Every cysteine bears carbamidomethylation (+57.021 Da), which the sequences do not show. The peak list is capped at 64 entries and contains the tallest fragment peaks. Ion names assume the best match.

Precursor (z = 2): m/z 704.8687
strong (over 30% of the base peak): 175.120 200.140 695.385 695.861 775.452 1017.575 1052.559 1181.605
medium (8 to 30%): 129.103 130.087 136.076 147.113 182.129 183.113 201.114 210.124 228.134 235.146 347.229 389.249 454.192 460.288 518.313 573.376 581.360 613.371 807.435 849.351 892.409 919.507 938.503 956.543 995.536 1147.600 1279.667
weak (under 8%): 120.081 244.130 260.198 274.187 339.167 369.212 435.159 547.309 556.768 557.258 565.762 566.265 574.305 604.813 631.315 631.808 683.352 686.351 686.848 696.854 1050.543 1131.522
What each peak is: y(1) = 175.12, y(3) = 389.25, y(4) = 460.29, y(5) = 573.38, y(7) = 775.45, y(8) = 938.50, y(9) = 995.54, y(10) = 1052.56, y(11) = 1181.61, b(2) = 228.13, b(2)-H2O = 210.12, b(3)-H2O = 339.17, b(5)-NH3 = 454.19, a(2) = 200.14, p-H2O²⁺ = 695.86, Imm-Y = 136.08
Candidate peptides:
1) QVEGGYAMLALTR | 0.99
Modifications: none; Elemental formula: C61H101N17O19S; Calculated monoisotopic mass: 1407.7180 Da; Precursor mass error: +3.4 ppm; Intensity explained: 49%; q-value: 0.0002

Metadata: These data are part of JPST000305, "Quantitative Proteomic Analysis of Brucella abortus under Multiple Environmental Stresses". Biological source: Brucella abortus. Conditions of this sample: strain: 104-M; material: cells. Digest: trypsin. Analysis was carried out on Q Exactive.